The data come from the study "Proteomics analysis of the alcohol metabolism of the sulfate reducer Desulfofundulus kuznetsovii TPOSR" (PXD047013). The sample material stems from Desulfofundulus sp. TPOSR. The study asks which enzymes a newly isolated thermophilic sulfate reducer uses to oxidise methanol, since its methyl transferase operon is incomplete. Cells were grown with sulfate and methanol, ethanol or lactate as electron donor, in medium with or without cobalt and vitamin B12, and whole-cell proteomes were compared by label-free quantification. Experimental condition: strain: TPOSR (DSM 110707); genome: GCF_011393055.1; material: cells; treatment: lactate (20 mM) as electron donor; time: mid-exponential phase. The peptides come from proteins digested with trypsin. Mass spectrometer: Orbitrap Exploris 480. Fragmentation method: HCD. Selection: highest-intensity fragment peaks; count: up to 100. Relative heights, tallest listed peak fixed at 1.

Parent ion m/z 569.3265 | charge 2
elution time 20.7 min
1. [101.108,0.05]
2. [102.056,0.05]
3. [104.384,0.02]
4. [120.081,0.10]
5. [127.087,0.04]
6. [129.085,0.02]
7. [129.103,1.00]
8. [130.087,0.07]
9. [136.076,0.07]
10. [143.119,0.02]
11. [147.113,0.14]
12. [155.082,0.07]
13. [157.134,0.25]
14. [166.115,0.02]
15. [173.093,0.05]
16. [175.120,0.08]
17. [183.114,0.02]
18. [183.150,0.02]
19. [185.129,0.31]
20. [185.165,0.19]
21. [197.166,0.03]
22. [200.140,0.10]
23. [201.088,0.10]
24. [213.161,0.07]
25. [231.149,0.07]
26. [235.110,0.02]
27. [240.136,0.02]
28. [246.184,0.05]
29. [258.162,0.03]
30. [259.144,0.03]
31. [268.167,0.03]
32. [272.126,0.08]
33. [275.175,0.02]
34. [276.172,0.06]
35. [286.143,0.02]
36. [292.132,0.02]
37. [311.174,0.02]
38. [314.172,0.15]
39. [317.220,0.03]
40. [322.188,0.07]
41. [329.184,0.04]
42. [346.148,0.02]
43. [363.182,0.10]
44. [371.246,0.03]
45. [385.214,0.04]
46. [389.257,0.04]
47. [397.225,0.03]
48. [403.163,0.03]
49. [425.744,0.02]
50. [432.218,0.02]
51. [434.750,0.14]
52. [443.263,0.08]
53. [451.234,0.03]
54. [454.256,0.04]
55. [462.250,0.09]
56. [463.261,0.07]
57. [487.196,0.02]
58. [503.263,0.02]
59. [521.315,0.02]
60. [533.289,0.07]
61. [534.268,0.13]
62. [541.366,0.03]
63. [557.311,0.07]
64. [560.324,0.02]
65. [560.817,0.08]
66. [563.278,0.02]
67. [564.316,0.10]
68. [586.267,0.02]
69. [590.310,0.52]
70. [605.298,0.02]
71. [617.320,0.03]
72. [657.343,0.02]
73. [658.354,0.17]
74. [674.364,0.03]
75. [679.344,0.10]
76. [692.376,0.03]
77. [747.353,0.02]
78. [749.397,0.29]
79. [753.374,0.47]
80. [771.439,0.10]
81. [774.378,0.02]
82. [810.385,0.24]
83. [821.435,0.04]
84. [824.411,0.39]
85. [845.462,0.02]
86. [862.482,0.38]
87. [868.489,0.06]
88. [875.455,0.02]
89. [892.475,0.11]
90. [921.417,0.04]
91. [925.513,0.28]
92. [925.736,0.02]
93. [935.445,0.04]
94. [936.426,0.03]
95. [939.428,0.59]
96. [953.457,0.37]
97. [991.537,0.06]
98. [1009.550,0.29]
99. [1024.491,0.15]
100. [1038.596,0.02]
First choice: KFIGGNGFAVK - favoured, 80%; or KFLGGNGFAVK - outside chance, 15%
The I/L forms fit the peaks equally well.
Ions assigned for the leading candidate:
mz,ion
101.108,a1+
120.081,imm. F
129.103,y1-H2O+
130.087,y1-NH3+
147.113,y1+
246.184,y2+
258.162,b2-H2O+
259.144,b2-NH3+
276.172,b2+
317.220,y3+
371.246,b3-H2O+
389.257,b3+
521.315,y5+
560.324,p-H2O++
560.817,p-NH3++
657.343,b7-NH3+
674.364,b7+
692.376,y7+
749.397,y8+
821.435,b8+
845.462,y9-NH3+
862.482,y9+
892.475,b9+
991.537,b10+
1009.550,y10+